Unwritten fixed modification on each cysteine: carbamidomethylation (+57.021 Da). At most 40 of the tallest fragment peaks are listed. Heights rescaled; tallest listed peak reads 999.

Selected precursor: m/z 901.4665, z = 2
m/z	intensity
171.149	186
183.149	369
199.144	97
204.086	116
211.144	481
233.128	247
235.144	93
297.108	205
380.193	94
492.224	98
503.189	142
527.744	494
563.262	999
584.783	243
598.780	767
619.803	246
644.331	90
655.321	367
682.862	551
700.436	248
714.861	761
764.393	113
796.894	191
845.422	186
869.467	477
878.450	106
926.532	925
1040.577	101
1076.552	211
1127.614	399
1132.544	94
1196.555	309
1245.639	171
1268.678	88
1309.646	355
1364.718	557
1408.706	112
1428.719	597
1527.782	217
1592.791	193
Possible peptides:
#1 IPYPGM[Oxidation]SNPEVIRALE (0.90)
Explained intensity: 47%
Bonds covered: 6 of 15
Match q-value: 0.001
Observed mass: 1800.918 Da
Explained peaks: 183.149 is a2, 211.144 is b2, 503.189 is internal PGM[Oxidation]SN, 682.862 is y13-CH4SO^2, 700.436 is y6, 714.861 is y13^2, 869.467 is prec-CH4SO^2, 926.532 is y8, 1040.577 is y9, 1127.614 is y10, 1364.718 is y13-CH4SO, 1428.719 is y13, 1527.782 is y14-CH4SO

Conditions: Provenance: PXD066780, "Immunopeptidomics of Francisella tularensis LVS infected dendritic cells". Protease: none. MS used: Q Exactive.